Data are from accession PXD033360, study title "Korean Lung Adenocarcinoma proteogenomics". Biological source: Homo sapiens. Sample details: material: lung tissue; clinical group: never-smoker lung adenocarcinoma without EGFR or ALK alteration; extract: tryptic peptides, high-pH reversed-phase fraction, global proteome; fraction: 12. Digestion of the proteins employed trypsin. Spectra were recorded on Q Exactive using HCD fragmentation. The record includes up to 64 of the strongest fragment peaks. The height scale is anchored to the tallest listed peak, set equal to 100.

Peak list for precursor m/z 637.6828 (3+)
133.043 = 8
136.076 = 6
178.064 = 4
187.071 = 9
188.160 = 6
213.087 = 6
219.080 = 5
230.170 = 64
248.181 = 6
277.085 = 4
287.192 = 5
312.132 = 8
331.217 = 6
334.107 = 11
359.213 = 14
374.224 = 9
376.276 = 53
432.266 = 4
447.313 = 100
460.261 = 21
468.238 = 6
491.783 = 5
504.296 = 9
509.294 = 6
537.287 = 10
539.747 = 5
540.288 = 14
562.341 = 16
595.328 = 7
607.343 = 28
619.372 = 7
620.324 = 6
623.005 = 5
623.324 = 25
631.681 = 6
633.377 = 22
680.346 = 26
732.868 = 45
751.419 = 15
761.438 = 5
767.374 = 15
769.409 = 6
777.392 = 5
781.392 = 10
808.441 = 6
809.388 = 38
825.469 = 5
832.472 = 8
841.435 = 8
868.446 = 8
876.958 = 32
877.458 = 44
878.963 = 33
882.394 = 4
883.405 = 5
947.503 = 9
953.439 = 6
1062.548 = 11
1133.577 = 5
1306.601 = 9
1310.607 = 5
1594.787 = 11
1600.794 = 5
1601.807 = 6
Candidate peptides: {"[+229.1629]-GSYTIGRDAQADAK[+229.1629]": "99%"}
Molecular formula: C76[13C]8H137N21[15N]2O27
Theoretical neutral mass: 1910.0263 Da
Mass error: +0.1 ppm
Matched intensity: 47%
Protein match: BTB/POZ domain-containing protein KCTD12 (KCTD12, Q96CX2)
Residues the ladder does not order: T4-I5
What each peak is:
136.08,imm Y
230.17,whole tag
287.19,b1
374.22,b2
376.28,y1
447.31,y2
509.29,a3
537.29,b3
540.29,b8^2
562.34,y3
620.32,b4-18
631.68,prec-18^3
633.38,y4
732.87,b12^2
751.42,b5
761.44,y5
769.41,y12^2
808.44,b6
832.47,y6
947.50,y7
1062.55,b8-17
1133.58,b9-17
Further peaks fit a co-eluting peptide: [+229.1629]-ETYGEM[+15.9949]ADC[+57.0215]C[+57.0215]AK[+229.1629], charge 3, m/z 636.96; its peaks: b2 460.26, y3 607.34, b3 623.32, b4 680.35, y4 767.37, b5 809.39, y6 953.44